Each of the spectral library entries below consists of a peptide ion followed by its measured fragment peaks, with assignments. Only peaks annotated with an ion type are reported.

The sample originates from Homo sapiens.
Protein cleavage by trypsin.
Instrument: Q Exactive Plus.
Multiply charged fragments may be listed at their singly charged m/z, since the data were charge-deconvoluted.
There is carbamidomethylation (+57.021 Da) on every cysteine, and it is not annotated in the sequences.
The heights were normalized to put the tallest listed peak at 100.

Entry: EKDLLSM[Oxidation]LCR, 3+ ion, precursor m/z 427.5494
102.06 <17> [a1]
173.13 <9> [internal LS-CO]
175.12 <28> [y1]
201.12 <13> [internal LS]
229.12 <8> [internal DL]
240.13 <20> [b2-H2O]
258.14 <4> [b2]
266.14 <13> [y4-CH4SO(2+)]
298.14 <5> [y4(2+)]
335.15 <46> [y2]
355.16 <14> [b3-H2O]
406.22 <4> [precursor-CH4SO(3+)]
448.23 <100> [y3]
468.24 <46> [b4-H2O]
486.25 <11> [b4]
531.27 <23> [y4-CH4SO]
581.33 <14> [b5-H2O]
595.27 <30> [y4]
618.30 <28> [y5-CH4SO]
664.28 <5> [y5-H2O]
668.36 <4> [b6-H2O]
682.30 <60> [y5]
959.50 <8> [y8-CH4SO]
Confidence: 0.99

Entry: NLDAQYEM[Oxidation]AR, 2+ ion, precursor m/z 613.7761
101.07 <3> [Imm-Q]
102.06 <6> [Imm-E]
136.08 <28> [Imm-Y]
175.12 <6> [y1]
200.14 <100> [a2]
228.13 <60> [b2]
229.12 <4> [internal LD]
343.16 <15> [b3]
522.23 <4> [y4]
749.35 <13> [y6-CH4SO]
813.35 <11> [y6]
884.39 <37> [y7]
999.42 <98> [y8]
Confidence: 0.99